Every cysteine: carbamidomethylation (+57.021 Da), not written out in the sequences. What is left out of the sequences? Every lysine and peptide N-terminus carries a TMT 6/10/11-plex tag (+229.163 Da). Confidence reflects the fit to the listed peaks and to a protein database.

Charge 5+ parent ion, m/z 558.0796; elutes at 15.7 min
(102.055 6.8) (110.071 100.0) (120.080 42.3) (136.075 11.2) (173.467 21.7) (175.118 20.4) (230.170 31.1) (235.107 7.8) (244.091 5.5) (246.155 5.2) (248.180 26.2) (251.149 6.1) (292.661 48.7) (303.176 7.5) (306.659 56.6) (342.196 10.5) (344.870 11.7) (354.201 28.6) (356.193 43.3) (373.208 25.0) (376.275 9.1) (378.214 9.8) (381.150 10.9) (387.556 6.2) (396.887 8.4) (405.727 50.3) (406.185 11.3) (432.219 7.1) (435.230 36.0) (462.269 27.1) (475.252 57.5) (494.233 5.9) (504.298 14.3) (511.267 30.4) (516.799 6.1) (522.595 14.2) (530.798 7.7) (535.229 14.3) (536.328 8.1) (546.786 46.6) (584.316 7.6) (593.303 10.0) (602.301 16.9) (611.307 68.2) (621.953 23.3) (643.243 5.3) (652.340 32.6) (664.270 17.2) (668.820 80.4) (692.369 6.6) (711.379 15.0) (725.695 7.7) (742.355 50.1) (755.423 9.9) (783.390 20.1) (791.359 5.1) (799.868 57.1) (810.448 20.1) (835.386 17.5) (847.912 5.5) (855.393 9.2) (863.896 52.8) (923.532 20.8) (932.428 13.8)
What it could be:
  MGGHVVLHGADFDEAKEECAR (almost certain, 99%)
Modified residues: only the fixed ones | Chemical formula: C113[13C]8H190N32[15N]2O37S2 | Calculated mass: 2785.3682 Da | Precursor mass error: -2.3 ppm | Share of listed intensity explained: 82% | From protein: Threonine dehydratase (CTHT_0048140, G0SAX5) | Location: 184-204 | Species: Chaetomium thermophilum | Observed mass: 2785.362 Da
Fragment assignments: 102.055 immonium E; 110.071 immonium H; 120.080 immonium F; 175.118 y1; 230.170 tag ion; 244.091 int. GAD; 246.155 y2; 251.149 int. LH; 306.659 b4++; 354.201 b8+++; 356.193 b5++; 373.208 b9+++; 381.150 int. HGAD; 396.887 b10+++; 405.727 b6++; 406.185 y3; 435.230 b11+++; 462.269 b7++; 475.252 b3; 511.267 y6++; 522.595 b13+++; 530.798 b8++; 535.229 y4; 546.786 y7++; 602.301 y8-H2O++; 611.307 y8++; 621.953 y14+++; 652.340 b11++; 664.270 y5; 668.820 y9++; 711.379 b5; 725.695 y17+++; 742.355 y10++; 783.390 b13++; 791.359 y11-NH3++; 799.868 y11++; 810.448 b6; 835.386 y12++; 847.912 b14++; 863.896 y13++; 923.532 b7; 932.428 y14++

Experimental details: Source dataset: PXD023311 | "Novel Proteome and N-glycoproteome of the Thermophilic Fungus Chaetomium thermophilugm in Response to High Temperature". Organism: Thermochaetoides thermophila. Conditions of this sample: strain: CGMCC 3.17990; material: mycelium; medium: CCM medium; time: 3 days growth; temperature: 30, 50 and 55 °C mixed in one TMT set; fraction: 9. Proteins were cut into peptides with trypsin. Setup: Q Exactive Plus, HCD.